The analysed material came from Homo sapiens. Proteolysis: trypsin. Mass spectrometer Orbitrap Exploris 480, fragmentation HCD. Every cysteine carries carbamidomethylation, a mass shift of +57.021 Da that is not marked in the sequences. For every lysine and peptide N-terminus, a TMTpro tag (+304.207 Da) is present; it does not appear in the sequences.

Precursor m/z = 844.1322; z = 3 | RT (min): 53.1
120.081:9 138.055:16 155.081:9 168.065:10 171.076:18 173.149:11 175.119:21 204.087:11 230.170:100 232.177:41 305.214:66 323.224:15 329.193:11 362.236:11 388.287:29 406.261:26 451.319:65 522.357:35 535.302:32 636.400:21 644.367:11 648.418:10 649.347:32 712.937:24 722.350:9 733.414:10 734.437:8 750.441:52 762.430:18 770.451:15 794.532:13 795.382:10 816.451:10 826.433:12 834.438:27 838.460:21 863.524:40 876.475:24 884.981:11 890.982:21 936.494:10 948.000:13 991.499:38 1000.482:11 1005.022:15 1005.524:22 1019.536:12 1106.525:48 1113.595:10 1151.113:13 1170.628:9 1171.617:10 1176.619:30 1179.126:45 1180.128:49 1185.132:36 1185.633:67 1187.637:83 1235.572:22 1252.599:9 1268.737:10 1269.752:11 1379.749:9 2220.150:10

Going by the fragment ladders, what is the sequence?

Converting the precursor at m/z 844.1322 (3+) to neutral mass gives 2529.375 Da.

In the y series, reading runs from the C-terminus and begins at water plus a proton (19.018):
y1 451.319: +432.301 = K(+304.21)
y2 522.357: +71.038 = A
y3 636.400: +114.043 = N
y4 750.441: +114.041 = N
y5 863.524: +113.083 = L/I
Delta mass, final y ion to intact peptide (MH+): 1666.86 = a gap, not read here

b ions, from the N-terminus, starting at a proton (1.007):
b1 406.261: +405.254 = T with the terminal +304.21
b2 535.302: +129.041 = E
b3 649.347: +114.045 = N
b4 762.430: +113.083 = L/I
b5 876.475: +114.045 = N
b6 991.499: +115.024 = D
b7 1106.525: +115.026 = D
b8 1235.572: +129.047 = E

Joining the ladders at b 1235.572 and y 863.524: 432.29 = K(+304.21)

Peptide: TENLNDDEKLNNAK | calculated mass: 2529.386 Da. The mass differences alone cannot distinguish L from I.

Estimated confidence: confident, 99%
What each peak is: cleaved tag (305.214); b1 (406.261); y1 (451.319); y2 (522.357); b2 (535.302); y3 (636.400); y6(2+) (648.418); b3 (649.347); y7(2+) (712.937); y4-NH3 (733.414); a4 (734.437); y4 (750.441); b4 (762.430); y8(2+) (770.451); b9(2+) (834.438); prec-NH3(3+) (838.460); y5 (863.524); b5 (876.475); y10(2+) (884.981); b10(2+) (890.982); b11(2+) (948.000); b6 (991.499); b12(2+) (1005.022); b12(2+) isotope (1005.524); b7 (1106.525); b8 (1235.572)